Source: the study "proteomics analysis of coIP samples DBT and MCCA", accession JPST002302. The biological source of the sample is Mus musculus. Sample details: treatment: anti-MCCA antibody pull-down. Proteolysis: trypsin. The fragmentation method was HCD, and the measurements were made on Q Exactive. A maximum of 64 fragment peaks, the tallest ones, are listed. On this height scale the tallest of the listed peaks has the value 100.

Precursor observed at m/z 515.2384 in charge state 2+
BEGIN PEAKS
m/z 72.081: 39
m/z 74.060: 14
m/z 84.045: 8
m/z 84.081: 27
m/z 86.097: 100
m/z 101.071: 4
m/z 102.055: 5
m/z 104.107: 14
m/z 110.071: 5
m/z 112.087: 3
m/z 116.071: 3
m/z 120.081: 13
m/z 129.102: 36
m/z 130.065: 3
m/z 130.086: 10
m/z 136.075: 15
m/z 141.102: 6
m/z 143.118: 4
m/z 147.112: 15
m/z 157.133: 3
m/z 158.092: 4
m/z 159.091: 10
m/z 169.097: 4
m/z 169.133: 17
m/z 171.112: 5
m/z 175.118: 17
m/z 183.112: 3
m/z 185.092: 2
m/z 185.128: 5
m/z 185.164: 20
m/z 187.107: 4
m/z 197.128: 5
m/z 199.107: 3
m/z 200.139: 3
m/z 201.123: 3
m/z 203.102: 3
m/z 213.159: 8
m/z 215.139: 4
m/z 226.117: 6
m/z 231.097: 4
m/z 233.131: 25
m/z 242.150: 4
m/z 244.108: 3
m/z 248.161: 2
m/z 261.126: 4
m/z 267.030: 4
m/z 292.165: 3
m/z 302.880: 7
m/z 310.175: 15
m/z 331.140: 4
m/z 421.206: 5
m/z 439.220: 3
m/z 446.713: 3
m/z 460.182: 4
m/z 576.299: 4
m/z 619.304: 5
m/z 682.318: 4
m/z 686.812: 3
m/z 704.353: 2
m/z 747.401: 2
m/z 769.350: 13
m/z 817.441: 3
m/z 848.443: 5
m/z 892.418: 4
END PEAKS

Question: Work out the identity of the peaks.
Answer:
84.045 E-H2O immonium
84.081 K-NH3 immonium
86.097 L/I immonium
102.055 E immonium
129.102 y1-H2O
130.086 y1-NH3
136.075 Y immonium
147.112 y1
159.091 W immonium
197.128 b2-CH4SO
233.131 a2
261.126 b2
292.165 y2-H2O
310.175 y2
331.140 internal-SGW
421.206 y3-H2O
439.220 y3
460.182 internal-SGWE
682.318 y5
769.350 y6

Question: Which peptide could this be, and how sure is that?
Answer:
- M[Oxidation]LSGWEYK: 99%